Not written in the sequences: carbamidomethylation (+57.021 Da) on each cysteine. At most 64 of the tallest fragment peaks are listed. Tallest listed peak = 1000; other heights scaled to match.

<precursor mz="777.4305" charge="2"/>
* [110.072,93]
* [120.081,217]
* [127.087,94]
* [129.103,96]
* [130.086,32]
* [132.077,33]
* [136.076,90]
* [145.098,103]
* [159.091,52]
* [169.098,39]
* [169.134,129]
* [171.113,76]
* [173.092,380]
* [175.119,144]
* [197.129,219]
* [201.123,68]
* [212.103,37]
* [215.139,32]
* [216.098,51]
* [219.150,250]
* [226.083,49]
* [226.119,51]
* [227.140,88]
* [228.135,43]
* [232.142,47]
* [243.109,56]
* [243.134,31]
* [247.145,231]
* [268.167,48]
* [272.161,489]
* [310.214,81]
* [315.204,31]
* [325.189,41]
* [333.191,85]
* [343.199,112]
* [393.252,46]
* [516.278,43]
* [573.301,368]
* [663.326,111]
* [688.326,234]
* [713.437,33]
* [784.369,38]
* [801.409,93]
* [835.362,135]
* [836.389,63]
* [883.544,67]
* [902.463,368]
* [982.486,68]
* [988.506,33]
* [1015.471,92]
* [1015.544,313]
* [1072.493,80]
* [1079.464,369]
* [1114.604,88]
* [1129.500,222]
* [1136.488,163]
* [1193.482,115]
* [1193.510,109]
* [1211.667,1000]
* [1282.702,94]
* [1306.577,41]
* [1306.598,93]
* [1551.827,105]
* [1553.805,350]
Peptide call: TAVAPVITIDGPSGAGK 99%
Modifications: none; Mass error: +0.2 ppm; Matched intensity: 53%; From protein: Cytidylate kinase (cmk, A0A330GGU2); Residues: 2-18; Observed mass: 1552.846 Da
Matched peaks: y13 at 1211.67; b3 at 272.16; b2 at 173.09; y7 at 573.30; y10 at 902.46; y11 at 1015.54; y8 at 688.33; int(PV) at 197.13; int(PV-CO) at 169.13; b4 at 343.20; a2 at 145.10; y1-H2O at 129.10; y14 at 1282.70; y9 at 801.41; y12 at 1114.60; int(PVI) at 310.21; int(AV) at 171.11; int(SGA) at 216.10; int(VAP) at 268.17; y6 at 516.28; b4-H2O at 325.19; int(AP) at 169.10; int(IT) at 215.14; y1-NH3 at 130.09; a4 at 315.20

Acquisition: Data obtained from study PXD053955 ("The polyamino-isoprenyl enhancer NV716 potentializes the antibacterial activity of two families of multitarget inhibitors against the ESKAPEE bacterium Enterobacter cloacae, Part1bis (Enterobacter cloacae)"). Organism(s): Enterobacter cloacae. Sample conditions: strain: ATCC 23355; material: cell lysate; extract: streptavidin enrichment of click-labelled proteins. The protein sample was treated with trypsin for digestion. For these measurements the instrument was Q Exactive Plus. Fragment m/z values are singly charged equivalents where a charge could be assigned, and as recorded otherwise.